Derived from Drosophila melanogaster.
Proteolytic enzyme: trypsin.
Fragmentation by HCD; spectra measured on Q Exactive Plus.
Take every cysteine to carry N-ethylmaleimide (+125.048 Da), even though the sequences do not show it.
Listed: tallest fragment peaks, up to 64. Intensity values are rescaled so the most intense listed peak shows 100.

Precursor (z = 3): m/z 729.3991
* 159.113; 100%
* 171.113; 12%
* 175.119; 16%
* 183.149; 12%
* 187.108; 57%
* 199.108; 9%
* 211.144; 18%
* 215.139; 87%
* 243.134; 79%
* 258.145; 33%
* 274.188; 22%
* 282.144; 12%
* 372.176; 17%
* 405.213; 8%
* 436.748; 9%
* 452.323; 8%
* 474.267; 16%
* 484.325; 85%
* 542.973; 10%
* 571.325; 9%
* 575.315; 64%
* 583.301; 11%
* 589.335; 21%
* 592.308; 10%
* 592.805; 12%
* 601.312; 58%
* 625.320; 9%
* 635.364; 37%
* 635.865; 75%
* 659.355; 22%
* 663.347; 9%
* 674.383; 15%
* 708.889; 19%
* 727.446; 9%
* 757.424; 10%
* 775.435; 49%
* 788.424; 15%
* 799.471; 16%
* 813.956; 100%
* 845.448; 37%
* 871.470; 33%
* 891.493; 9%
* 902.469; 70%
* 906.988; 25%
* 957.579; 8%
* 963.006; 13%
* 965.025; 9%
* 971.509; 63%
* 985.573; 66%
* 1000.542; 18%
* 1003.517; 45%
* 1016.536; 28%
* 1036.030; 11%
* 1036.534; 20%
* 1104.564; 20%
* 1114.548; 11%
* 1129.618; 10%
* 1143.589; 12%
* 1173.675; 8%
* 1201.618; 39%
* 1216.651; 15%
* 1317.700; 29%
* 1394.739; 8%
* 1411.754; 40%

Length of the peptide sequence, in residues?
21 residues.

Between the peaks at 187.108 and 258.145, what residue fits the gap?
The gap comes to 71.037. The residue that fits is alanine (A), residue mass 71.037.

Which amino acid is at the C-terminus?
Arginine [R].

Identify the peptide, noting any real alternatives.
{"SVAFEKLPLPTTGGNVTAEVR": 0.99}

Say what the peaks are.
159.113 a2 | 902.469 y9 | 985.573 b9 | 575.315 y5 | 601.312 y12++ | 187.108 b2 | 775.435 b7 | 1003.517 y10 | 1411.754 y14 | 1201.618 y12 | 845.448 y8 | 258.145 b3 | 274.188 y2 | 1104.564 y11 | 211.144 int. LP | 1000.542 y19++ | 175.119 y1 | 474.267 y4 | 674.383 y6 | 788.424 y7 | 592.805 y12-NH3++ | 171.113 int. VA | 183.149 int. LP-CO | 592.308 y12-H2O++ | 757.424 b7-H2O | 199.108 int. PT | 436.748 b8++ | 965.025 y18++ | 891.493 y17++ | 405.213 b4 | 1394.739 y14-NH3 | 452.323 int. KLPL | 957.579 a9

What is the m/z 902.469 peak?
m/z 902.469 is assigned as y9, that is, the last 9 residues (GGNVTAEVR), charge 1+.

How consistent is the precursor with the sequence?
The theoretical value, m/z 729.3987, yields a relative error of +0.5 ppm.